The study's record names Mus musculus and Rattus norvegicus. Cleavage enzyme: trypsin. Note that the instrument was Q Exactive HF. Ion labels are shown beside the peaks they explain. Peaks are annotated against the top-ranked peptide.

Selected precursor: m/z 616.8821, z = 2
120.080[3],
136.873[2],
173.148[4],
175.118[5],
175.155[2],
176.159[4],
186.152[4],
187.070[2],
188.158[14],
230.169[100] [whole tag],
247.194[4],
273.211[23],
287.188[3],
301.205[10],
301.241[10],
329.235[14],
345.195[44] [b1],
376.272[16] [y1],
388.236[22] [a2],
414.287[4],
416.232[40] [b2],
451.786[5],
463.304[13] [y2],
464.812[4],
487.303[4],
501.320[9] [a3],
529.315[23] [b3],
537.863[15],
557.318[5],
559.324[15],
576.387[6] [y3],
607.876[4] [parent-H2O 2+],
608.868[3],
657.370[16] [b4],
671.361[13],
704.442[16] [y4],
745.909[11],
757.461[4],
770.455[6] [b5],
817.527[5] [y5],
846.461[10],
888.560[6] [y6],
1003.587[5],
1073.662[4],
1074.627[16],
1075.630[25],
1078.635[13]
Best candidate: [+229.1629]-DALQLSK[+229.1629] - near certain, 99%
Chemical formula: C49[13C]8H99N11[15N]2O16
Calculated monoisotopic mass: 1231.7542 Da
Explained intensity: 55%
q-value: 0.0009
Residues the ladder does not order: none